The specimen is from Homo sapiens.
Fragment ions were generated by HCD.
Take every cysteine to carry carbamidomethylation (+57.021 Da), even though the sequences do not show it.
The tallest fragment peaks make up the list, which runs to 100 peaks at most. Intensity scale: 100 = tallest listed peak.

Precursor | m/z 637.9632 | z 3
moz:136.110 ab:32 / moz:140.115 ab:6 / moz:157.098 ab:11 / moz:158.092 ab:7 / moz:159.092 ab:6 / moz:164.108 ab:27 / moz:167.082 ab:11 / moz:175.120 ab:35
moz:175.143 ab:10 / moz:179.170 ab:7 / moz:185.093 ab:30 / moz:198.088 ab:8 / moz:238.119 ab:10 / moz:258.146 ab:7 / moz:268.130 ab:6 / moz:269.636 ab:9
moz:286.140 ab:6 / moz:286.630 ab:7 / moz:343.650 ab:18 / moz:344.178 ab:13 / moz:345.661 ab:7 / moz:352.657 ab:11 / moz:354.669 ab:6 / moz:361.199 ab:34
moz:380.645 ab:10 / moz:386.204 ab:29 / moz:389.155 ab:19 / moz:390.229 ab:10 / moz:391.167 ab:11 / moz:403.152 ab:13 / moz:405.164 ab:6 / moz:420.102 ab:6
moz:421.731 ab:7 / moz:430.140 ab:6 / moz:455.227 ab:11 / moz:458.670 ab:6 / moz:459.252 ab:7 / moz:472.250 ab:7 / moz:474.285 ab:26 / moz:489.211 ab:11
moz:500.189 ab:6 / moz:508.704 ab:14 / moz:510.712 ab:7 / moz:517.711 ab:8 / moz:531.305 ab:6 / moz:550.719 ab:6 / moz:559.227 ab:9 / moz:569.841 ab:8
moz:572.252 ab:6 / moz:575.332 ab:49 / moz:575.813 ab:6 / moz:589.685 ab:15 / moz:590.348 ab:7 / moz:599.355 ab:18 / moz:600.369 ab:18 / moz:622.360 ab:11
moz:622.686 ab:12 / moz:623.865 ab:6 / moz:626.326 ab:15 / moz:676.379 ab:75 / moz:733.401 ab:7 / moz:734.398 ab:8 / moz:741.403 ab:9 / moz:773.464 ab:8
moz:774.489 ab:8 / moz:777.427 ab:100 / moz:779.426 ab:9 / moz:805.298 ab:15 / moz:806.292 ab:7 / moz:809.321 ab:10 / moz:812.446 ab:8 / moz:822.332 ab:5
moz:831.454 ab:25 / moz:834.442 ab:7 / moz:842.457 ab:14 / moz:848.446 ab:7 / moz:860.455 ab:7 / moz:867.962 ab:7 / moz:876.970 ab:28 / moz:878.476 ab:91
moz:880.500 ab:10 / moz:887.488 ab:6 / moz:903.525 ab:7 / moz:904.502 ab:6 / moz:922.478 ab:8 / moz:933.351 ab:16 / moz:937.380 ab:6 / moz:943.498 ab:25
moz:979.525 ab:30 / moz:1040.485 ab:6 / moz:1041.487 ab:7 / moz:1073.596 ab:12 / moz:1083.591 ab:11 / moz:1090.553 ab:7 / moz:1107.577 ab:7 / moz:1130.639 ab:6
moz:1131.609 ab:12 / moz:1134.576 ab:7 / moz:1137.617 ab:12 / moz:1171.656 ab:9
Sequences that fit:
#1 [Acetyl]-GLSCANCQTTTTTLWR, very high
Modified residues: acetylation on the N-terminus
Intensity explained: 36%
Backbone bonds with an ion: 9 of 15
Protein: Transcription factor GATA-4 (GATA4, P43694)
Protein's organism: Homo sapiens
Peak annotations:
- 158.092: y1-NH3
- 159.092: imm. W
- 175.120: y1
- 361.199: y2
- 474.285: y3
- 575.332: y4
- 676.379: y5
- 777.427: y6
- 805.298: b7
- 878.476: y7
- 933.351: b8
- 979.525: y8
- 1090.553: y9-NH3
- 1107.577: y9